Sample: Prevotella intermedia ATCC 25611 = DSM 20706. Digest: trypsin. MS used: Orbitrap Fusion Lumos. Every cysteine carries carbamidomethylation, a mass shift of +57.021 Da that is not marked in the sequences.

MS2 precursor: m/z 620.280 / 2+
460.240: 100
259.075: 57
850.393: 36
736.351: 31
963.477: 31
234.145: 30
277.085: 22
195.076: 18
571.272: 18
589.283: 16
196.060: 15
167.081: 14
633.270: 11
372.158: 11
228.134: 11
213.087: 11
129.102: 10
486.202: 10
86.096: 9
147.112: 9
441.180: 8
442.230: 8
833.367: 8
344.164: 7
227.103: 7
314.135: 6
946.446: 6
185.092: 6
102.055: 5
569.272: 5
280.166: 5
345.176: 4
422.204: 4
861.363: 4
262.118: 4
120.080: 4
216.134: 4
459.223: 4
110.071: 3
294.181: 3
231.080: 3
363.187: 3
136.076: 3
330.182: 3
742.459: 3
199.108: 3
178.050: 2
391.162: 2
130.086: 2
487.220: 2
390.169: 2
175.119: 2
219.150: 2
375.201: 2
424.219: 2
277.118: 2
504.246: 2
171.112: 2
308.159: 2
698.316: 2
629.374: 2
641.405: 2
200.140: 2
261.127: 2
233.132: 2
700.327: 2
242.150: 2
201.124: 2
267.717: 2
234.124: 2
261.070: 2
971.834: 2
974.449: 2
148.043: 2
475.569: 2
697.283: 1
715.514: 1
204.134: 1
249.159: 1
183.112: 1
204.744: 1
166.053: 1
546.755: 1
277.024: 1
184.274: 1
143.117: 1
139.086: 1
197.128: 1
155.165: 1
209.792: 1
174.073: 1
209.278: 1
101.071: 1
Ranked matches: {"EM(ox)LNFEPESK": "99%"}
PTMs: oxidation on M2; Chemical formula: C53H82N12O20S; Backbone bonds with an ion: 8 of 9
Annotation: 147.112 [y1 +K], 234.145 [y2 +S], 363.187 [y3 +E], 460.240 [y4 +P], 589.283 [y5 +E], 736.351 [y6 +F], 850.393 [y7 +N], 963.477 [y8 +L], 277.085 [b2 +EM(ox)], 390.169 [b3 +L], 129.102 [y1-H2O], 130.086 [y1-NH3], 216.134 [y2-H2O], 345.176 [y3-H2O], 442.230 [y4-H2O], 571.272 [y5-H2O], 833.367 [y7-NH3], 946.446 [y8-NH3], 546.755 [y9-H2O++], 213.087 [b2-CH4SO], 259.075 [b2-H2O], 372.158 [b3-H2O], 486.202 [b4-H2O], 633.270 [b5-H2O], 102.055 [a1], 199.108 [EP-CO internal], 200.140 [LN-CO internal], 227.103 [EP internal], 228.134 [LN internal], 233.132 [M(ox)L-CO internal], 234.124 [NF-CO internal], 261.127 [M(ox)L internal], 262.118 [NF internal], 277.118 [FE internal], 314.135 [PES internal], 375.201 [LNF internal], 391.162 [NFE internal], 504.246 [LNFE internal], 86.096 [imm(L/I)], 120.080 [imm(F)]